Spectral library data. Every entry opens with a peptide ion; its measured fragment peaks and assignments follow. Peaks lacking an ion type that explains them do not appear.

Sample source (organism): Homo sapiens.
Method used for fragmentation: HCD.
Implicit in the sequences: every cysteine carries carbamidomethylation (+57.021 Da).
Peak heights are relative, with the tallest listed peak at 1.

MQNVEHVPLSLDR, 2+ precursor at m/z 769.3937
110.071 (0.013) [imm(H)]
175.120 (0.218) [y1+]
186.123 (0.020) [internal-NV-CO]
214.119 (0.021) [internal-NV]
243.081 (0.034) [b2-NH3+]
243.108 (0.022) [internal-QN]
260.107 (0.281) [b2+]
267.110 (0.025) [internal-EH]
357.118 (0.022) [b3-NH3+]
374.148 (0.213) [b3+]
445.220 (0.029) [a4+]
468.768 (0.029) [y8++]
473.219 (0.052) [b4+]
490.261 (0.029) [y4+]
602.258 (0.037) [b5+]
639.845 (0.123) [y11++]
640.344 (0.124) [y11++ M+1]
694.868 (0.044) [y12-H2O++]
700.399 (1.000) [y6+]
703.868 (0.037) [y12++]
711.328 (0.049) [a6+]
739.323 (0.239) [b6+]
760.388 (0.038) [p-H2O++]
760.888 (0.048) [p-NH3++]
799.472 (0.233) [y7+]
810.397 (0.038) [a7+]
838.389 (0.342) [b7+]
936.524 (0.317) [y8+]
1065.573 (0.384) [y9+]
1164.642 (0.043) [y10+]
1278.685 (0.181) [y11+]
Probability: 0.99

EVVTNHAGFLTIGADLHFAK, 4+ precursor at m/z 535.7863
101.071 (0.196) [internal-AG-CO]
102.055 (0.104) [a1+]
110.072 (0.514) [imm(H)]
120.081 (1.000) [imm(F)]
129.066 (0.080) [internal-AG]
129.102 (0.178) [y1-H2O+]
130.086 (0.135) [y1-NH3+]
143.118 (0.079) [internal-IG-CO]
147.113 (0.181) [y1+]
171.113 (0.108) [internal-IG]
183.113 (0.663) [y3++]
187.144 (0.706) [internal-LT-CO]
197.129 (0.083) [internal-LT-H2O]
200.139 (0.035) [y2-H2O+]
201.123 (0.848) [a2+]
209.103 (0.041) [internal-HA]
211.108 (0.090) [b2-H2O+]
215.139 (0.224) [internal-LT]
218.149 (0.070) [y2+]
229.119 (0.195) [b2+]
244.093 (0.074) [internal-GAD]
251.150 (0.070) [internal-LH]
285.134 (0.112) [internal-HF]
310.177 (0.035) [b3-H2O+]
353.156 (0.106) [internal-TNH]
365.220 (0.166) [y3+]
365.699 (0.029) [y6++]
366.178 (0.031) [internal-DLH]
398.216 (0.037) [internal-LHF]
401.214 (0.071) [y7++]
429.727 (0.251) [y8++]
437.214 (0.030) [internal-ADLH]
486.270 (0.178) [y9++]
502.278 (0.196) [y4+]
615.365 (0.149) [y5+]
662.326 (0.095) [b6-H2O+]
713.360 (0.084) [y6-NH3+]
730.388 (0.189) [y6+]
733.362 (0.037) [b7-H2O+]
754.387 (0.033) [b15-H2O++]
790.381 (0.218) [b8-H2O+]
801.424 (0.170) [y7+]
840.442 (0.129) [y8-H2O+]
841.431 (0.037) [y8-NH3+]
858.447 (0.932) [y8+]
937.451 (0.216) [b9-H2O+]
971.527 (0.152) [y9+]
1072.580 (0.105) [y10+]
Probability: 0.99

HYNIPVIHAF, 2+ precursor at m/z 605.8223
110.072 (1.000) [imm(H)]
120.081 (0.061) [imm(F)]
136.076 (0.038) [imm(Y)]
166.086 (0.028) [y1+]
169.134 (0.029) [internal-PV-CO]
181.109 (0.046) [internal-HA-CO]
197.129 (0.072) [internal-PV]
200.140 (0.016) [internal-NI-CO]
209.104 (0.185) [internal-HA]
223.155 (0.020) [internal-IH-CO]
228.134 (0.016) [internal-NI]
237.123 (0.032) [y2+]
251.151 (0.073) [internal-IH]
273.135 (0.281) [a2+]
278.113 (0.063) [internal-YN]
301.130 (0.339) [b2+]
310.213 (0.040) [internal-IPV]
313.158 (0.026) [b5++]
322.188 (0.038) [internal-IHA]
356.171 (0.027) [y3-H2O+]
374.182 (0.283) [y3+]
391.198 (0.020) [internal-YNI]
397.162 (0.199) [b3-H2O+]
415.172 (0.117) [b3+]
424.255 (0.019) [internal-NIPV]
447.271 (0.077) [internal-PVIH]
487.266 (0.053) [y4+]
487.764 (0.213) [b8++]
500.262 (0.093) [a4+]
518.309 (0.065) [internal-PVIHA]
523.281 (0.058) [b9++]
528.257 (0.341) [b4+]
625.311 (0.019) [b5+]
683.387 (0.176) [y6+]
696.384 (0.024) [a6+]
707.351 (0.020) [b6-NH3+]
724.378 (0.226) [b6+]
796.476 (0.029) [y7+]
809.467 (0.070) [a7+]
819.449 (0.017) [b7-H2O+]
820.439 (0.027) [b7-NH3+]
837.462 (0.379) [b7+]
910.512 (0.062) [y8+]
1073.577 (0.051) [y9+]
Probability: 0.99

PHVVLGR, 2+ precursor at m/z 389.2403
110.072 (0.439) [imm(H)]
112.088 (0.015) [imm(R-NH3)]
158.093 (0.074) [y1-NH3+]
171.149 (0.022) [internal-VV-CO]
175.119 (0.152) [y1+]
185.165 (0.019) [internal-VL-CO]
199.144 (0.055) [internal-VV]
207.124 (0.138) [a2+]
209.140 (0.246) [internal-HV-CO]
213.160 (0.013) [internal-VL]
215.114 (0.085) [y2-NH3+]
232.141 (0.062) [y2+]
235.119 (0.832) [b2+]
237.135 (0.143) [internal-HV]
328.198 (0.088) [y3-NH3+]
334.188 (0.064) [b3+]
340.714 (0.463) [y6++]
345.223 (0.097) [y3+]
380.234 (0.014) [p-H2O++]
444.293 (0.654) [y4+]
526.341 (0.022) [y5-NH3+]
543.362 (1.000) [y5+]
680.422 (0.151) [y6+]
Probability: 0.99